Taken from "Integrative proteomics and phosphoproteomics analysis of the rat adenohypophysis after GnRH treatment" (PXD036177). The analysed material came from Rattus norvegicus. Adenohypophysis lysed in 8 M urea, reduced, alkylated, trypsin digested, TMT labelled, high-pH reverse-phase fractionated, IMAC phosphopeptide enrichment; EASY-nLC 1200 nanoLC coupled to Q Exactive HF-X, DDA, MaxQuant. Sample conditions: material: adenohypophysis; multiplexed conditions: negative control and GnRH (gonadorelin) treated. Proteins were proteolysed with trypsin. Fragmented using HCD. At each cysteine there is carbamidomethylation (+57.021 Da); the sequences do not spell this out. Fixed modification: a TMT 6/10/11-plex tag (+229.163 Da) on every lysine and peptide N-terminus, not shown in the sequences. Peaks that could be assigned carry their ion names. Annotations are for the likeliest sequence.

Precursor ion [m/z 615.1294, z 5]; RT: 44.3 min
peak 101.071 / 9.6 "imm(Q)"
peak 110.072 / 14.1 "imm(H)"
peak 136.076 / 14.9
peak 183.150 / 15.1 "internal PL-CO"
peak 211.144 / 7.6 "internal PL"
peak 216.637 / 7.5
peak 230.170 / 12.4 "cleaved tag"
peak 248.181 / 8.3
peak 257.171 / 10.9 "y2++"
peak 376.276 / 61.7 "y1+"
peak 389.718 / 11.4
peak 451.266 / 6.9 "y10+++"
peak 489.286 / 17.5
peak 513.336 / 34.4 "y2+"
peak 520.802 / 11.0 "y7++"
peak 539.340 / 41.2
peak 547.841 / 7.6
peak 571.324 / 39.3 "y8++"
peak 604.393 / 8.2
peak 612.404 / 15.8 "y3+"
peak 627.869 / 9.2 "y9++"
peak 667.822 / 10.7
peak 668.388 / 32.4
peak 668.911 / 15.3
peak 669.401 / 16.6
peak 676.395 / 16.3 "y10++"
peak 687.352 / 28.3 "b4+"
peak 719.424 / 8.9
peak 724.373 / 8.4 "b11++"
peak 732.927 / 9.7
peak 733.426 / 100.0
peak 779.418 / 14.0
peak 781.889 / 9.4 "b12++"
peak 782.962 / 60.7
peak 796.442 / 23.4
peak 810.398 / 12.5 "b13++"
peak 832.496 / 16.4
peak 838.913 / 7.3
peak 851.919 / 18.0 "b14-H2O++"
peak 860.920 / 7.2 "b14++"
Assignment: VQDDPDGLHQLDGTPLTAEDIVHK
Confidence in the match: 0.99
Molecular formula: C128[13C]8H217N33[15N]2O45
Precursor error: +4.2 ppm
Bond coverage: 11 of 23
Species: Rattus norvegicus
Measured neutral mass: 3070.611 Da